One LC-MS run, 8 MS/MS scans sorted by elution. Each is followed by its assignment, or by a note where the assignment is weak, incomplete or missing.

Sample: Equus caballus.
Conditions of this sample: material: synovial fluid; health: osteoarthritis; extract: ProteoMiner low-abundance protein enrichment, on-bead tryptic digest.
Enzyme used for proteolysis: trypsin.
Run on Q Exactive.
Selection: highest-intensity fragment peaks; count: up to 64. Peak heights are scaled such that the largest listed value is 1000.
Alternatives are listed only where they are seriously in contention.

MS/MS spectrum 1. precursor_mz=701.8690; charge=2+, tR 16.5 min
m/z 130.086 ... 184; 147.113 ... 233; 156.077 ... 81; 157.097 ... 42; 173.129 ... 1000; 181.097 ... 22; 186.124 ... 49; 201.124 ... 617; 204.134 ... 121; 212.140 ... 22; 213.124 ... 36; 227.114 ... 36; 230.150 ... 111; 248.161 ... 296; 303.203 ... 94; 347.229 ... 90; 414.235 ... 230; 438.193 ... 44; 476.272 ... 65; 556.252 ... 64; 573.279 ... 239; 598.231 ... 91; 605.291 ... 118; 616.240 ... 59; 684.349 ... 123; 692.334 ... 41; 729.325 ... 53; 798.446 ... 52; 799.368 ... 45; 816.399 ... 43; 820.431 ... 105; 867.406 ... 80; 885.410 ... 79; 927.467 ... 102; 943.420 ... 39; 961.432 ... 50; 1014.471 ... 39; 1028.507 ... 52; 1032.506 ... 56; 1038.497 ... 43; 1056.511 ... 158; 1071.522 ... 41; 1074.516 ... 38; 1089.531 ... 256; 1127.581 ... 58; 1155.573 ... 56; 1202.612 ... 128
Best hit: TVIGPDGHKEVTK with a sodium ion in place of a proton (+21.982 Da); the site is not settled
Certainty: fairly high
Ions assigned:
- 147.113: y(1) +K
- 248.161: y(2) +T
- 347.229: y(3) +V
- 476.272: y(4) +E
- 798.446: y(7) +GHK
- 1032.506: y(9) +PD(na)
- 1089.531: y(10) +G
- 1202.612: y(11) +I
- 201.124: b(2) +TV
- 605.291: b(6)
- 799.368: b(8) +GH
- 927.467: b(9) +K
- 1056.511: b(10) +E
- 1155.573: b(11) +V
- 130.086: y(1)-NH3
- 230.150: y(2)-H2O
- 1071.522: y(10)-H2O
- 1038.497: b(10)-H2O
- 173.129: a(2)
- 1028.507: a(10)
- 1127.581: a(11)

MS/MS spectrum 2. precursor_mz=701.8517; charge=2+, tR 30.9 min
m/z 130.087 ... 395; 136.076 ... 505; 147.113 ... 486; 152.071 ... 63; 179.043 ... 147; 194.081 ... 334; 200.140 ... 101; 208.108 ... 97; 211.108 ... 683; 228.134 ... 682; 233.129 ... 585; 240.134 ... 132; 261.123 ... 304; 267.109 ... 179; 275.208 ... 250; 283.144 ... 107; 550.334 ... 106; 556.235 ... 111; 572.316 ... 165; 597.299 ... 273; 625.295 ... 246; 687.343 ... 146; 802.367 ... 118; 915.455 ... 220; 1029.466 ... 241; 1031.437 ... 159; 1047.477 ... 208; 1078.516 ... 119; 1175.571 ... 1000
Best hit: VQPYLDDFQKK and a sodium ion in place of a proton (+21.982 Da), position not fixed by the fragments
Certainty: fairly high
Ions assigned:
- 147.113: y(1) +K
- 275.208: y(2) +K
- 550.334: y(4) +FQ
- 687.343: y(5) +D(na)
- 802.367: y(6) +D
- 915.455: y(7) +L
- 1078.516: y(8) +Y
- 1175.571: y(9) +P
- 228.134: b(2) +VQ
- 130.087: y(1)-NH3
- 211.108: b(2)-NH3
- 200.140: a(2)
- 233.129: internal-PY-CO
- 261.123: internal-PY
- 136.076: Y immonium

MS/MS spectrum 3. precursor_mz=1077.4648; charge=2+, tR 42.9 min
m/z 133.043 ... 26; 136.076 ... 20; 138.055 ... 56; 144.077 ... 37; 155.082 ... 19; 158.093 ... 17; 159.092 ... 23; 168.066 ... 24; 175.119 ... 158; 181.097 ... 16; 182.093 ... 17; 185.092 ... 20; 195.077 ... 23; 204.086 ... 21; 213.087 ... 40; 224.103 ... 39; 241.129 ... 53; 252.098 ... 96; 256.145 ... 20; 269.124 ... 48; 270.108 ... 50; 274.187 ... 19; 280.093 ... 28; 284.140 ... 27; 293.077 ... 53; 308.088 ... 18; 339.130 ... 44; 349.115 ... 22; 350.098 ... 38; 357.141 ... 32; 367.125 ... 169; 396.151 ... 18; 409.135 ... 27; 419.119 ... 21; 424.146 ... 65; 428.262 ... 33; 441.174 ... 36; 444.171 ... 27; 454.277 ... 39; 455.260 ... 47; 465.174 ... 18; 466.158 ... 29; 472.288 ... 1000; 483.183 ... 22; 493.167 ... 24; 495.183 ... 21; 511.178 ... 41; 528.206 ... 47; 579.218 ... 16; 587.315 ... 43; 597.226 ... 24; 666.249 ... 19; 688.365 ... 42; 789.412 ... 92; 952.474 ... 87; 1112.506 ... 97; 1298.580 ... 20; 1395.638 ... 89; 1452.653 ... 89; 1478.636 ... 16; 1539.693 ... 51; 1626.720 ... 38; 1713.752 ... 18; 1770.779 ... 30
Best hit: (cam)-NPDGSSSGPWC(cam)YTTDPTVR
Certainty: very low
Ions assigned:
- 175.119: y(1) +R
- 274.187: y(2) +V
- 472.288: y(4) +PT
- 587.315: y(5) +D
- 688.365: y(6) +T
- 789.412: y(7) +T
- 952.474: y(8) +Y
- 1112.506: y(9) +C(cam)
- 1298.580: y(10) +W
- 1395.638: y(11) +P
- 1452.653: y(12) +G
- 1539.693: y(13) +S
- 1626.720: y(14) +S
- 1713.752: y(15) +S
- 1770.779: y(16) +G
- 269.124: b(2) +(cam)-NP
- 441.174: b(4) +DG
- 528.206: b(5) +S
- 158.093: y(1)-NH3
- 454.277: y(4)-H2O
- 455.260: y(4)-NH3
- 252.098: b(2)-NH3
- 367.125: b(3)-NH3
- 424.146: b(4)-NH3
- 511.178: b(5)-NH3
- 597.226: b(6)-H2O
- 144.077: a(1)
- 241.129: a(2)
- 155.082: internal-GP
- 185.092: internal-PD-CO
- 213.087: internal-PD
- 256.145: internal-PW-CO
- 270.108: internal-PDG
- 284.140: internal-PW
- 357.141: internal-PDGS
- 444.171: internal-PWC(cam)
- 133.043: C(cam) immonium
- 136.076: Y immonium
- 159.092: W immonium

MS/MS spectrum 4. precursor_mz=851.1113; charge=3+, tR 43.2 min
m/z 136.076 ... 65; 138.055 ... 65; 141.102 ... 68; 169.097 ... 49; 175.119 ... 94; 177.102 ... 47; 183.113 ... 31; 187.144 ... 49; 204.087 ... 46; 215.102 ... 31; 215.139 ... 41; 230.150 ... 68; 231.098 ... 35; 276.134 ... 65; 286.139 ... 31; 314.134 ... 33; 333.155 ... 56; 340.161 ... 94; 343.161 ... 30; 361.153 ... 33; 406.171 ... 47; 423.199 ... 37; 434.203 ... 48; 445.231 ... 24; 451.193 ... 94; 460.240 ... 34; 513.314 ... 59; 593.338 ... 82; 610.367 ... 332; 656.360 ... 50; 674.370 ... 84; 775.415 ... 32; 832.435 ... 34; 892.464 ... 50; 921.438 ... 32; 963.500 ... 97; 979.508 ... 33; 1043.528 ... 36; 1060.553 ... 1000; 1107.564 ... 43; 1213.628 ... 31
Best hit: TKTETITGFQVDAVPAN(-nh3)GQPPIQR
Certainty: low
Competing matches: TKTETITGFQVDAVPANGQ(-nh3)PPIQR (very low)
The doubt is over which residue is modified.
Ions assigned (first sequence):
- 175.119: y(1) +R
- 513.314: y(4) +PIQ
- 610.367: y(5) +P
- 892.464: y(8) +N(-nh3)GQ
- 963.500: y(9) +A
- 1060.553: y(10) +P
- 230.150: b(2) +TK
- 460.240: b(4) +TE
- 674.370: b(6) +TI
- 775.415: b(7) +T
- 832.435: b(8) +G
- 979.508: b(9) +F
- 1107.564: b(10) +Q
- 593.338: y(5)-NH3
- 1043.528: y(10)-NH3
- 1213.628: y(12)-NH3
- 656.360: b(6)-H2O
- 141.102: internal-PA-CO
- 169.097: internal-PA
- 187.144: internal-TI-CO
- 215.102: internal-VD
- 215.139: internal-TI
- 231.098: internal-TE
- 276.134: internal-FQ
- 286.139: internal-VDA
- 333.155: internal-GFQ
- 343.161: internal-QVD
- 434.203: internal-TGFQ
- 445.231: internal-TETI
- 451.193: internal-PAN(-nh3)GQ

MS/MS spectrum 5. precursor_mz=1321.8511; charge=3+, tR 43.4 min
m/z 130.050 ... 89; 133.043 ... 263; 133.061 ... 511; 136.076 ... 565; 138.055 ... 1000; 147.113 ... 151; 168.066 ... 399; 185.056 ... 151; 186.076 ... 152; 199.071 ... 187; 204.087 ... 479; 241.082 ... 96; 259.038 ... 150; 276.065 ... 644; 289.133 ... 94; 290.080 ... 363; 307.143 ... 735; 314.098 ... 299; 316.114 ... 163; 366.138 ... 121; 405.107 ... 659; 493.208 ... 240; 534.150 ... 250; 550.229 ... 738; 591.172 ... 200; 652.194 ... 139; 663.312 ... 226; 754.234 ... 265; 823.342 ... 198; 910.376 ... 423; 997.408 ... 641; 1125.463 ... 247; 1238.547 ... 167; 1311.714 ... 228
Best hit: DC(cam)EEGYQPSPLGHTC(cam)EDVDEC(cam)EDLQSSC(cam)LGGEC(cam)K picked at isotope +3
Certainty: fairly high
Ions assigned:
- 147.113: y(1) +K
- 307.143: y(2) +C(cam)
- 493.208: y(4) +GE
- 550.229: y(5) +G
- 663.312: y(6) +L
- 823.342: y(7) +C(cam)
- 910.376: y(8) +S
- 997.408: y(9) +S
- 1125.463: y(10) +Q
- 1238.547: y(11) +L
- 276.065: b(2) +DC(cam)
- 405.107: b(3) +E
- 534.150: b(4) +E
- 591.172: b(5) +G
- 754.234: b(6) +Y
- 289.133: y(2)-H2O
- 290.080: internal-C(cam)E
- 316.114: internal-EEG
- 133.043: C(cam) immonium
- 136.076: Y immonium

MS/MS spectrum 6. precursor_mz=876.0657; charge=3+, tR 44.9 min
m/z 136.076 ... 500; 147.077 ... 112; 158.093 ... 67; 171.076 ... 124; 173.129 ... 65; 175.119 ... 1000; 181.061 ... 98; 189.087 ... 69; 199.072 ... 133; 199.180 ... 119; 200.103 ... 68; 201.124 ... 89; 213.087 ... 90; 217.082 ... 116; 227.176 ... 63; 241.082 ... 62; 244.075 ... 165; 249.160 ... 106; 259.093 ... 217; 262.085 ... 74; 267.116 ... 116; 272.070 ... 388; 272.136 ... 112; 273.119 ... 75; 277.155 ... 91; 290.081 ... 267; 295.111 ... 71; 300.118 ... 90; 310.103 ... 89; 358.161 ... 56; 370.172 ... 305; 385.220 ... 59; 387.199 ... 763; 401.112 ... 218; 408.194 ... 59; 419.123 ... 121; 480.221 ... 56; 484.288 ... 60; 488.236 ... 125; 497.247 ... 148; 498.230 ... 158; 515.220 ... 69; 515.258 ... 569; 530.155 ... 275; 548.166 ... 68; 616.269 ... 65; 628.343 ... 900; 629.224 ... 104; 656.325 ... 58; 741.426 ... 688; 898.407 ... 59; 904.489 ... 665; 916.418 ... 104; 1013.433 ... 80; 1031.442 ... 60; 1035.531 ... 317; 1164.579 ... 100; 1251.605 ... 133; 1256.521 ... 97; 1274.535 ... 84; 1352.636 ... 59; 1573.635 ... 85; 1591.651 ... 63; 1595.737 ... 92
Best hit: EC(cam)EEVIRN(deam)GGETSEMYLIQPDR
Certainty: high
Ions assigned:
- 175.119: y(1) +R
- 387.199: y(3) +PD
- 515.258: y(4) +Q
- 628.343: y(5) +I
- 741.426: y(6) +L
- 904.489: y(7) +Y
- 1035.531: y(8) +M
- 1164.579: y(9) +E
- 1251.605: y(10) +S
- 1595.737: y(14)
- 290.081: b(2) +EC(cam)
- 419.123: b(3) +E
- 548.166: b(4) +E
- 916.418: b(7) +VIR
- 1031.442: b(8) +N(deam)
- 1274.535: b(11) +GGE
- 1591.651: b(14) +TSE
- 158.093: y(1)-NH3
- 272.136: y(2)-H2O
- 273.119: y(2)-NH3
- 370.172: y(3)-NH3
- 497.247: y(4)-H2O
- 498.230: y(4)-NH3
- 272.070: b(2)-H2O
- 401.112: b(3)-H2O
- 530.155: b(4)-H2O
- 629.224: b(5)-H2O
- 898.407: b(7)-H2O
- 1013.433: b(8)-H2O
- 1256.521: b(11)-H2O
- 1573.635: b(14)-H2O
- 262.085: a(2)
- 171.076: internal-TS-H2O
- 189.087: internal-TS
- 199.072: internal-SE-H2O
- 199.180: internal-LI-CO
- 213.087: internal-PD
- 217.082: internal-SE
- 227.176: internal-LI
- 241.082: internal-EE-H2O
- 249.160: internal-YL-CO
- 259.093: internal-EE
- 267.116: internal-MY-CO
- 277.155: internal-YL
- 295.111: internal-MY
- 358.161: internal-EEV
- 385.220: internal-IRN(deam)
- 408.194: internal-MYL
- 484.288: internal-VIRN(deam)
- 136.076: Y immonium

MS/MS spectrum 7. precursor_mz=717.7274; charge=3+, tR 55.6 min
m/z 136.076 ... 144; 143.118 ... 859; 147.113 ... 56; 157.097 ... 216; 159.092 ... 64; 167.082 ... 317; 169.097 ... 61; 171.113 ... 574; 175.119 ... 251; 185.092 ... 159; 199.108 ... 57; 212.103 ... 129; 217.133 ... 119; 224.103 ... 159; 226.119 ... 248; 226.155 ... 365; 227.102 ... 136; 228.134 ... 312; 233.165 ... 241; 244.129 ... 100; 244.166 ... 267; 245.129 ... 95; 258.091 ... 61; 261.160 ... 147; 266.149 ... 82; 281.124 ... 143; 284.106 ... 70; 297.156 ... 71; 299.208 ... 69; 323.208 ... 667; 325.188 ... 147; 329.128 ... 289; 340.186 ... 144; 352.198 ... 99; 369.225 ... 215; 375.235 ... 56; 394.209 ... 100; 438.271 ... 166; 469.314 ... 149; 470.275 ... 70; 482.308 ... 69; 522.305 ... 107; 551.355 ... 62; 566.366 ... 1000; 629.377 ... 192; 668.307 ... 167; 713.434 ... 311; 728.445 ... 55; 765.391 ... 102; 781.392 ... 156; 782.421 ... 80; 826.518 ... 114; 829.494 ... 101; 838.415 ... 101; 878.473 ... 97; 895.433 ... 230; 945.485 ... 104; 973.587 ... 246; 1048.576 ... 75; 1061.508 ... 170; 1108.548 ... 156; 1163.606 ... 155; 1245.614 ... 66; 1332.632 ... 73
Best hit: C(cam)PAPELLGGPSVFIFPPKPK
Certainty: medium
Ions assigned:
- 147.113: y(1) +K
- 244.166: y(2) +P
- 469.314: y(4) +PK
- 566.366: y(5) +P
- 713.434: y(6) +F
- 826.518: y(7) +I
- 973.587: y(8) +F
- 258.091: b(2) +C(cam)P
- 329.128: b(3) +A
- 668.307: b(6) +PEL
- 781.392: b(7) +L
- 838.415: b(8) +G
- 895.433: b(9) +G
- 226.155: y(2)-H2O
- 1061.508: b(11)-H2O
- 212.103: internal-GGP
- 228.134: internal-LGG
- 266.149: internal-PAP
- 323.208: internal-PPK
- 325.188: internal-LGGP
- 340.186: internal-PEL
- 470.275: internal-FPPK

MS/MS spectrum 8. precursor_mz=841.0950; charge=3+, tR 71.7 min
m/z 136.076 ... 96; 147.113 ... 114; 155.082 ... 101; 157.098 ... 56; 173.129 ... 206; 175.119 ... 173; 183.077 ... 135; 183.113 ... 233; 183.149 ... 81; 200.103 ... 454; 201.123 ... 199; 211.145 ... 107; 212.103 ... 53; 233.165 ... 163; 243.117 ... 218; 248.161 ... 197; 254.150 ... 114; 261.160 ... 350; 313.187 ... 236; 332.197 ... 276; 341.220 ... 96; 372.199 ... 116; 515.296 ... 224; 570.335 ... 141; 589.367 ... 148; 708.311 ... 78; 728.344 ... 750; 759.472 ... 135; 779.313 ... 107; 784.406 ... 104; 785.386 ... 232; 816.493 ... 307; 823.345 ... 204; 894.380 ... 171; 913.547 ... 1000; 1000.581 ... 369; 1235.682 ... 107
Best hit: VTASDPLDALGSEGALSPGGLTSLLR plus an aluminium ion in place of three protons (+23.958 Da), site not determined
Certainty: low
Ions assigned:
- 175.119: y(1) +R
- 589.367: y(5)
- 759.472: y(7) +GL
- 816.493: y(8) +G
- 913.547: y(9) +P
- 1000.581: y(10) +S
- 201.123: b(2) +VT
- 708.311: b(7)
- 823.345: b(8) +D
- 894.380: b(9) +A
- 183.113: b(2)-H2O
- 254.150: b(3)-H2O
- 173.129: a(2)
- 155.082: internal-PG
- 183.149: internal-PL-CO
- 211.145: internal-PL
- 212.103: internal-PGG